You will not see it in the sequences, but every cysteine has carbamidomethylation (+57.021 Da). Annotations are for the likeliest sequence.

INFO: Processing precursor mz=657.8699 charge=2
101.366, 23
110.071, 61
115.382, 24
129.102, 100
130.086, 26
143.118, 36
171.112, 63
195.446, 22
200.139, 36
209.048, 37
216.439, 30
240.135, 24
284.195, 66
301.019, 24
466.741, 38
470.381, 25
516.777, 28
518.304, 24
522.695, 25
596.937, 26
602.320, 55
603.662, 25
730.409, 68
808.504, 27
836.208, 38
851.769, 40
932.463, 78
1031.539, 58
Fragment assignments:
143.118	a2
171.112	b2
284.195	b3
466.741	y8++
602.320	y5
730.409	y6
932.463	y8
1031.539	y9
Match: VAIVSDKPQTTR
Certainty: probable
Not ruled out: none
PTMs: none
Molecular formula: C56H99N17O19
Cleavages seen: 5 of 11
Source protein: GTPase Era (era, A0A0K2GFT4)
Protein positions: 28-39
Species: Nitrospira moscoviensis
Precursor neutral mass: 1313.725 Da
Residues whose order the peaks leave open: V1-A2, S5-D6, P8-R12

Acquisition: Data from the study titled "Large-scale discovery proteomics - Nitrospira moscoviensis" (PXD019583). The analysed material came from Nitrospira moscoviensis. The sample: run type: fraction series; strain: M-1; genome: NZ_CP011801.1; material: cells; medium: NOB mineral salts medium with nitrite; setting: membrane bioreactor, steady state; extract: soluble protein fraction, high pH reversed-phase fractionated; fraction: high pH fraction 3. The sample was digested using trypsin. Tandem mass spectra were obtained on Q Exactive.